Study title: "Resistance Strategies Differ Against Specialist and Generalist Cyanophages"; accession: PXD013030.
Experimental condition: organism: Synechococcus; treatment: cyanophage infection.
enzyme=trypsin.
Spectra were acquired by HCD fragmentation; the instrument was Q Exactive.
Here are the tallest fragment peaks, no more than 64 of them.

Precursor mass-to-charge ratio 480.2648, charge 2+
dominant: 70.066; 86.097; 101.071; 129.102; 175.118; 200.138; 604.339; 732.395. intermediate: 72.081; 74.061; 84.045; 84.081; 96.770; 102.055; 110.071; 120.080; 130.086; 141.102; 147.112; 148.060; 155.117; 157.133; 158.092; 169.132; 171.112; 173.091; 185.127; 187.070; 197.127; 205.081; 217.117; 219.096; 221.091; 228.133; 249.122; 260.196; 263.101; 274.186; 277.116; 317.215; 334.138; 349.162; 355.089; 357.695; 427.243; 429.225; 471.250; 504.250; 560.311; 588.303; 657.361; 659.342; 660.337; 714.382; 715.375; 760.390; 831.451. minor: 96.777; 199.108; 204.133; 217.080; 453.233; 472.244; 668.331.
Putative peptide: (cam)-AVQSTLQR - about even
Measured neutral mass: 958.515 Da
Peak identities: 72.081 imm. V, 74.061 imm. T, 84.045 imm. Q-NH3, 86.097 imm. L/I, 101.071 a1, 158.092 y1-NH3, 175.118 y1, 200.138 a2, 228.133 b2, 357.695 y6-H2O++, 604.339 y5, 714.382 y6-H2O, 715.375 y6-NH3, 732.395 y6